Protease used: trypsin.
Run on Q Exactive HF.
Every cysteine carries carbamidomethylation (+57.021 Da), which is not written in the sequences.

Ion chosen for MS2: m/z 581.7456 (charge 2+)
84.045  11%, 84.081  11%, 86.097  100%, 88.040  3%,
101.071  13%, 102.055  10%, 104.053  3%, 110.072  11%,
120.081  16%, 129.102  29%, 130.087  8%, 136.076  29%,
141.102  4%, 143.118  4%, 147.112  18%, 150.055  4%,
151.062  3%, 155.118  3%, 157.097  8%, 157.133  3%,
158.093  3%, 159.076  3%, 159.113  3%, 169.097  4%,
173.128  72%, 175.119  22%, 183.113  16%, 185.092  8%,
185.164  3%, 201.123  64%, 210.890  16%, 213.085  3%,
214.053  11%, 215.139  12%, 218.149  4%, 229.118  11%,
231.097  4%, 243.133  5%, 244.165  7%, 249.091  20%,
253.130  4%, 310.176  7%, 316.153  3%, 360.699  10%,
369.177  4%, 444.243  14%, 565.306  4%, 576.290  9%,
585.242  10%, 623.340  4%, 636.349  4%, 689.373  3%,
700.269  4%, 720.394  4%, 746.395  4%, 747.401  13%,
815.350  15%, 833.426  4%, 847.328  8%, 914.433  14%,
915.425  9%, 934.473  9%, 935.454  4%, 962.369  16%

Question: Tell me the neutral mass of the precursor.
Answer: Computed: 1161.477 Da. Method: (m/z − 1.00728) × 2.

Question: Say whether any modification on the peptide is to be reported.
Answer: Negative.

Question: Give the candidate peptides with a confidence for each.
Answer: TVDFDYCSR
Estimated probability: 99%

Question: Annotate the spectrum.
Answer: 175.119 [y1], 585.242 [y4], 700.269 [y5], 847.328 [y6], 962.369 [y7], 201.123 [b2], 316.153 [b3], 158.093 [y1-17], 183.113 [b2-18], 173.128 [a2], 88.040 [imm. D], 120.081 [imm. F], 136.076 [imm. Y]

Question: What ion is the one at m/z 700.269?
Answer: The ion observed at m/z 700.269 is y5. It represents the last 5 residues (DYCSR), charge 1+.

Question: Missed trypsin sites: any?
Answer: No.